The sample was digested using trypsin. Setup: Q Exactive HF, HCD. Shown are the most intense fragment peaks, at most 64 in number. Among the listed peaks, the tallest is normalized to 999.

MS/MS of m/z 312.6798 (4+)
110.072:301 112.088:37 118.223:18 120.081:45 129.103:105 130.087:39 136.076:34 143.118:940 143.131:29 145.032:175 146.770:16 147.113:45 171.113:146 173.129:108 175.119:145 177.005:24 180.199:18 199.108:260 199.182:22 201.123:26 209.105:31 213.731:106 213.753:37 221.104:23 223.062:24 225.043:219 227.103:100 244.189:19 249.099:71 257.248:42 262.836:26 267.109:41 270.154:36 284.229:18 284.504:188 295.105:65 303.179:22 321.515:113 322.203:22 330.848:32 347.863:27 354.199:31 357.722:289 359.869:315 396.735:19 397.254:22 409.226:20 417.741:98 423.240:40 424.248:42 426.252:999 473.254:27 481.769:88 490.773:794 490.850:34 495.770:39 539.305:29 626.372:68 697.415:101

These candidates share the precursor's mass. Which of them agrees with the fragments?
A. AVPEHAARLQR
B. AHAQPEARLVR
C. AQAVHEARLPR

Candidate A. Tally of matched b and y ions: 10 for A, 2 for B and 1 for C.

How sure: almost certain, 99%
Peaks accounted for:
110.072,H immonium
112.088,R-NH3 immonium
143.118,a2
171.113,b2
175.119,y1
199.108,int. PE-CO
209.105,int. HA
227.103,int. PE
249.099,int. EH-H2O
267.109,int. EH
270.154,y9++++
284.504,y7+++
303.179,y2
322.203,y5++
357.722,y6++
359.869,y9+++
417.741,y7-NH3++
426.252,y7++
481.769,y8-H2O++
490.773,y8++
539.305,y9++
626.372,y5-NH3
697.415,y6-NH3